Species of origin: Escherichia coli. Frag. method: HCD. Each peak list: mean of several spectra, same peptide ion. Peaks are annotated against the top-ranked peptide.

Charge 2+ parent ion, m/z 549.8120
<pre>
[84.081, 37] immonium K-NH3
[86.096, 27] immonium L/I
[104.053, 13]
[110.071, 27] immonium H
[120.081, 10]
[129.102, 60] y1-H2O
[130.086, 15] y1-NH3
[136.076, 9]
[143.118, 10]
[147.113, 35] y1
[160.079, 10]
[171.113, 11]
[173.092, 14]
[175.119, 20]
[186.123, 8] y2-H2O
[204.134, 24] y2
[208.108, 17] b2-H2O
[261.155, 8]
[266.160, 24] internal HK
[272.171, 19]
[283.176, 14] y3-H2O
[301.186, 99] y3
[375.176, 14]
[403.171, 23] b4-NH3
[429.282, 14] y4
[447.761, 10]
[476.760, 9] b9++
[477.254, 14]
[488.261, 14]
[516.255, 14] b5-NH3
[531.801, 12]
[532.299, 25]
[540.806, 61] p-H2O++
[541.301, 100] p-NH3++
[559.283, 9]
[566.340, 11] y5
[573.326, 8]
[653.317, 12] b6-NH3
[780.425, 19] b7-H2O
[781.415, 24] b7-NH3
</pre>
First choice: QPGHIHKPGK
Certainty: 0.99
Modified residues: none
Molecular formula: C49H79N17O12
Theoretical neutral mass: 1097.6094 Da
Explained intensity: 75%
Cleavages seen: 5 of 9